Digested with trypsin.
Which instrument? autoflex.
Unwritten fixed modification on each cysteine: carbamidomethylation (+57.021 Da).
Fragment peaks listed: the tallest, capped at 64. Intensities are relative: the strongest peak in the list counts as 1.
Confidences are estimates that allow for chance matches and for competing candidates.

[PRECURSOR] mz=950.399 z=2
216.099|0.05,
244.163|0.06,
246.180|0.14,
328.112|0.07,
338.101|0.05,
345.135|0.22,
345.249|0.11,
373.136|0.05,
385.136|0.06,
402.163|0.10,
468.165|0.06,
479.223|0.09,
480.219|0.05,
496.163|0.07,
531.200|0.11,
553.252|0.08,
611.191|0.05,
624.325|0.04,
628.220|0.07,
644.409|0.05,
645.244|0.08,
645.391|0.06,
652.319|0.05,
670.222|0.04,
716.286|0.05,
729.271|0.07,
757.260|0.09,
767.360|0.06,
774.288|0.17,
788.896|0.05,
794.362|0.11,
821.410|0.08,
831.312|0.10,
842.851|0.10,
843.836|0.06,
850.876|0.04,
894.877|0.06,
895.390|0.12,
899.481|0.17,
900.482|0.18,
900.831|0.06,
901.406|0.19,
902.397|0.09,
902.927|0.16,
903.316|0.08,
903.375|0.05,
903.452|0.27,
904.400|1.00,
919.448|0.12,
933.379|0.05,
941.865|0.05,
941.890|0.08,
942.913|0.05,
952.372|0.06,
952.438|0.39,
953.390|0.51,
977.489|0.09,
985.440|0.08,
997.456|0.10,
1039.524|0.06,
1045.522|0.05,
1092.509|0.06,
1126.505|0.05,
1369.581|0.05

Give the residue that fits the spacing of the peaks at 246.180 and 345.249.
The match is valine (V): gap 99.069, residue mass 99.068.

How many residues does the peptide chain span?
Its length is 17 residues.

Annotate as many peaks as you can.
216.099 b2, 246.180 y2, 328.112 b3-NH3, 345.135 b3, 345.249 y3, 373.136 int(ENE), 385.136 b4-NH3, 402.163 b4, 531.200 b5, 628.220 b6-NH3, 644.409 y6, 645.244 b6, 757.260 b7-NH3, 774.288 b7, 842.851 y15++, 899.481 y9-H3PO4, 900.482 y9-H3PO4 iso1, 901.406 precursor-H3PO4++, 903.316 b8, 941.890 precursor-NH3++, 997.456 y9, 1126.505 y10, 1369.581 y12

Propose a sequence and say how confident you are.
SQEGENEEGS(ph)EGELVVK [almost certain]

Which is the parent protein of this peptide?
Phosphatidylinositol 3,4,5-trisphosphate 5-phosphatase 1 (INPP5D, Q92835), residues 763 to 779.

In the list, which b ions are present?
b2, b3, b4, b5, b6, b7 and b8.

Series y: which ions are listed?
y2, y3, y6, y9, y10, y12 and y15.

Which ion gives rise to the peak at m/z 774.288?
m/z: 774.288 | Ion: b7 | Description: the first 7 residues (SQEGENE), charge 1+